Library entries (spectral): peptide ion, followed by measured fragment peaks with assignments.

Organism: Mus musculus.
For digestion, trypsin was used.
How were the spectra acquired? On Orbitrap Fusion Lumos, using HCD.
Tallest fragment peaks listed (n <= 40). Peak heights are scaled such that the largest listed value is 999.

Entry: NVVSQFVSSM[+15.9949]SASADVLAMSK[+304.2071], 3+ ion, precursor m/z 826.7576
104.107   222
136.076   81
158.964   128
159.077   102 (int(SA))
178.258   605
178.268   128
184.074   265
186.124   384 (a2)
187.108   97 (int(VS))
214.119   525 (b2)
216.098   80 (int(SQ))
230.170   199
233.181   53
274.104   119 (int(SAD))
305.215   104 (cleaved tag)
313.187   302 (b3)
363.166   65 (int(SQF))
373.173   60 (int(SADV))
388.288   96
451.320   698 (y1)
462.169   60
462.236   79 (int(VSQF))
528.279   83 (b5)
538.353   999 (y2)
658.321   81 (b6-NH3)
666.237   72
669.394   668 (y3)
675.347   149 (b6)
722.422   59 (y4-H2O)
735.265   62
740.432   444 (y4)
753.274   163
774.415   129 (b7)
791.338   59
809.349   89
852.344   83
853.514   170 (y5)
1109.466   66
1161.092   104
1162.087   131
P(correct): 99%

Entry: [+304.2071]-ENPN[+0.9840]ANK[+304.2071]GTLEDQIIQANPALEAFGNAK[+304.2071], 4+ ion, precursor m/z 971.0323
169.097   450 (int(PA))
178.256   588
178.266   639
230.170   222
242.150   154 (int(QI))
282.181   164 (int(PAL))
305.214   214 (cleaved tag)
411.223   148 (int(PALE))
434.258   245 (b1)
451.321   937 (y1)
522.357   466 (y2)
548.301   412 (b2)
636.401   338 (y3)
676.394   153 (y4-NH3)
688.890   202
689.387   265 (b7(2+))
693.422   999 (y4)
712.047   215
760.380   178 (b4)
767.929   155
768.424   162 (b9(2+))
768.924   179 (b9(2+) M+1)
816.444   220 (b10-NH3(2+))
824.967   311 (b10(2+))
840.492   475 (y5)
889.486   176 (b11(2+))
889.986   213 (b11(2+) M+1)
911.524   450 (y6)
947.000   567 (b12(2+))
1010.532   398
1011.029   846 (b13(2+))
1040.564   239 (y7)
1067.571   595 (b14(2+))
1116.104   173
1124.113   396 (b15(2+))
1124.614   627 (b15(2+) M+1)
1188.144   192 (b16(2+))
1224.164   172 (y20(2+))
1280.680   198 (b18(2+))
1281.181   480 (b18(2+) M+1)
P(correct): 90%

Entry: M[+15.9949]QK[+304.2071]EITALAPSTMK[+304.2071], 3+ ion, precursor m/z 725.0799
157.097   66 (int(PS-CO))
165.069   86
173.092   67 (int(TA))
185.092   73 (int(PS))
230.171   128
268.129   86
276.102   114 (b2)
286.177   90 (int(ITA))
305.215   166 (cleaved tag)
354.706   229 (b3(2+))
388.288   302
405.314   52
419.227   216 (b4(2+))
432.235   68
434.250   110 (y5(2+))
451.320   488 (y1)
461.771   58
475.768   68 (b5(2+))
529.813   68
561.369   85 (int(QK[+304.2071]))
561.812   69 (b7(2+))
562.353   130 (int(K[+304.2071]E))
582.362   299 (y2)
606.266   56
673.384   60
675.436   73 (int(K[+304.2071]EI))
683.409   258 (y3)
690.412   105 (int(QK[+304.2071]E))
708.405   62 (b3)
758.476   60
770.441   271 (y4)
773.449   68 (b4-CH4SO)
837.447   90 (b4)
849.483   56 (y5-H2O)
866.492   65
867.494   999 (y5)
886.534   56 (b5-CH4SO)
938.531   200 (y6)
956.480   65
1122.628   57
P(correct): 99%